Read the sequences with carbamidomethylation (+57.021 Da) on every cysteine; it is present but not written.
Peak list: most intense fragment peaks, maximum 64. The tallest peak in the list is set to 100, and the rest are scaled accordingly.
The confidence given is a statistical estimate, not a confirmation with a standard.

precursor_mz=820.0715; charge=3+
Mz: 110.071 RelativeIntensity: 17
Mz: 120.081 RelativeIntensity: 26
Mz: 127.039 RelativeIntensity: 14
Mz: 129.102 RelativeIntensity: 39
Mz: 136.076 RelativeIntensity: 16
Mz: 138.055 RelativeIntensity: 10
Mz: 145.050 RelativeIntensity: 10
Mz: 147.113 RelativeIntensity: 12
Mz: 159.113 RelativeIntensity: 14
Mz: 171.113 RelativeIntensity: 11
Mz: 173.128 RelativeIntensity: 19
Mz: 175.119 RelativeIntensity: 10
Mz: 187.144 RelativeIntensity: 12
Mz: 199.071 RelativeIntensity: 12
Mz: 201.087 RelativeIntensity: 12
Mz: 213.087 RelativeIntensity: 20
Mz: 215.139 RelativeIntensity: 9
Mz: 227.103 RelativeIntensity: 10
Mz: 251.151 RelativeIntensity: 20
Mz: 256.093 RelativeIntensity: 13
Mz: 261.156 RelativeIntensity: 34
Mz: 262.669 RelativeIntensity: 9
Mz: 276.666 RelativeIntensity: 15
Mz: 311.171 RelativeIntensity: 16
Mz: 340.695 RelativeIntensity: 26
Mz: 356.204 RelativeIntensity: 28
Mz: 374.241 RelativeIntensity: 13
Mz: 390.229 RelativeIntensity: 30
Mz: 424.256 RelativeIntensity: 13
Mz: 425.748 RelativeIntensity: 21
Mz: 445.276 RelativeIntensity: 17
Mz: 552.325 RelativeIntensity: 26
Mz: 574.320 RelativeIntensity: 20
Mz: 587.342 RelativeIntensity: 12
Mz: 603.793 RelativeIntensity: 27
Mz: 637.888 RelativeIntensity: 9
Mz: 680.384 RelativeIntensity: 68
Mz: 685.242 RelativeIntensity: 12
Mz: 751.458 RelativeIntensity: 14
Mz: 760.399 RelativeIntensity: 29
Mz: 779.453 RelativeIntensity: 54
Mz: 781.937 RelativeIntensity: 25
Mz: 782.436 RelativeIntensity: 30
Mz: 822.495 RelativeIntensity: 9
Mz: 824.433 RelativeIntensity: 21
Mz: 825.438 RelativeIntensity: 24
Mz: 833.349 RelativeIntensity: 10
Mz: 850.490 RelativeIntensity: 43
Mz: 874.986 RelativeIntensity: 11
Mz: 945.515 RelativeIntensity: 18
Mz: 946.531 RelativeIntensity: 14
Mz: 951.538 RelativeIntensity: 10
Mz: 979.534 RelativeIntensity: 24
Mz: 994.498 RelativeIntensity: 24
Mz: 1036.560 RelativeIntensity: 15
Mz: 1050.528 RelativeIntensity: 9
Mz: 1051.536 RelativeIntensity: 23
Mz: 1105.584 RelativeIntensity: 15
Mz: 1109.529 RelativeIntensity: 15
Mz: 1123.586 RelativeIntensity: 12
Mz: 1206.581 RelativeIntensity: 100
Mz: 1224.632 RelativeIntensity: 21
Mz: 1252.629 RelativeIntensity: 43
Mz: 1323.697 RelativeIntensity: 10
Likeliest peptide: RAQPVQVAEGSEPDSFWEALGGK [0.99]
Modifications: none
Monoisotopic mass: 2457.1925 Da
Mass error: +0.1 ppm
Backbone bonds with an ion: 17 of 22
Protein: Gelsolin (GSN, Q3SX14)
Residues: 575-597
Precursor neutral mass: 2457.193 Da
Peak assignments:
mz,ion
120.081,immonium F
129.102,y1-H2O
147.113,y1
171.113,internal VA
201.087,internal AE
213.087,internal PD
227.103,internal EP
261.156,y3
276.666,b5++
340.695,b6++
356.204,b3
374.241,y4
390.229,b7++
424.256,internal PVQV
425.748,b8++
445.276,y5
552.325,b5
574.320,y6
603.793,y11++
680.384,b6
751.458,a7
760.399,y7
779.453,b7
822.495,a8
850.490,b8
951.538,a9
979.534,b9
994.498,y9
1036.560,b10
1105.584,b11-H2O
1109.529,y10
1123.586,b11
1206.581,y11
1224.632,a12
1252.629,b12

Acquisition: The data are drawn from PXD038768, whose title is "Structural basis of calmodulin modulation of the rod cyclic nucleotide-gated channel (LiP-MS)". Taxonomy: Bos taurus. The sample: material: rod outer segment membranes. Protein digestion was performed with trypsin. The spectra come from Orbitrap Exploris 480, and fragmentation was by HCD.